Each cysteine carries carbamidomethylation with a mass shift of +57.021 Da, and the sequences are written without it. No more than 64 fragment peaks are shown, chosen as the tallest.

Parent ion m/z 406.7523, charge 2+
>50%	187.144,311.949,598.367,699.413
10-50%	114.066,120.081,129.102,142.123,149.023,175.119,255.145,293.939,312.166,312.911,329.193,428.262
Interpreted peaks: [(175.119, "y1 +R"), (329.193, "y3 +GP"), (428.262, "y4 +V"), (598.367, "y6 +GL"), (699.413, "y7 +T"), (255.145, "y2-NH3"), (312.166, "y3-NH3"), (187.144, "a2")]
Sequence: ITGLVGPR (99%)
Modified residues: none | Molecular formula: C36H65N11O10 | Theoretical neutral mass: 811.4916 Da | Bonds covered: 5 of 7 | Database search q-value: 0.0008 | Protein match: Leukemia inhibitory factor receptor (Lifr, O70535) | Protein positions: 354-361 | Protein's organism: Rattus norvegicus

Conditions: Sample source (organism): Rattus norvegicus. The sample: method: nanoLC-MS/MS, data-dependent acquisition, label-free. Protease for the digest: trypsin.